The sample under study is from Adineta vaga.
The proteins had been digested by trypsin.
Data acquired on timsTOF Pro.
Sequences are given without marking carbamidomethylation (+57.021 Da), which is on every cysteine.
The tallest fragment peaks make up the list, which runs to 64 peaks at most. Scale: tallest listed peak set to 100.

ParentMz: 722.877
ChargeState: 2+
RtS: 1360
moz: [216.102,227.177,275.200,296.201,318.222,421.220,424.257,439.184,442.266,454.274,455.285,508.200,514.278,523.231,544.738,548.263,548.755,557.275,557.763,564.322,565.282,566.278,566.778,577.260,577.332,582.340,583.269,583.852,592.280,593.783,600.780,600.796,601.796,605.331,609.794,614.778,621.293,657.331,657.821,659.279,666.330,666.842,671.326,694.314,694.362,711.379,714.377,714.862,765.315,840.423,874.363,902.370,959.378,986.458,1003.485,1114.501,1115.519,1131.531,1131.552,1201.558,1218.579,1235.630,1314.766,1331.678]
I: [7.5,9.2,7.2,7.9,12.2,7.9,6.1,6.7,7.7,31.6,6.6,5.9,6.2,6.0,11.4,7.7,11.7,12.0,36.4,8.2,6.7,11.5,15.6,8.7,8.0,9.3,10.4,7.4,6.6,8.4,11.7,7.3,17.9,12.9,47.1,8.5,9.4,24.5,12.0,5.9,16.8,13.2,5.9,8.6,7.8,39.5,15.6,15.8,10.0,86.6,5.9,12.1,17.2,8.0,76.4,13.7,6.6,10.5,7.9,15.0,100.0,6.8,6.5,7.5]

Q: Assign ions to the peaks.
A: 454.274 (y(4)) | 582.340 (y(5) +Q) | 711.379 (y(6) +E) | 840.423 (y(7) +E) | 1003.485 (y(8) +Y) | 1131.552 (y(9) +Q) | 566.278 (y(9)++) | 1218.579 (y(10) +S) | 609.794 (y(10)++) | 1331.678 (y(11) +I) | 666.330 (y(11)++) | 227.177 (b(2) +II) | 442.266 (b(4) +SQ) | 605.331 (b(5) +Y) | 694.362 (y(6)-NH3) | 986.458 (y(8)-NH3) | 1114.501 (y(9)-NH3) | 557.275 (y(9)-H2O++) | 557.763 (y(9)-NH3++) | 1201.558 (y(10)-NH3) | 600.780 (y(10)-H2O++) | 657.331 (y(11)-H2O++) | 657.821 (y(11)-NH3++) | 296.201 (b(3)-H2O) | 424.257 (b(4)-H2O) | 577.332 (a(5)) | 566.778 (y(9)++ iso1)

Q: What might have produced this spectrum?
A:
1. IISQYEEQHGLK, probability 0.99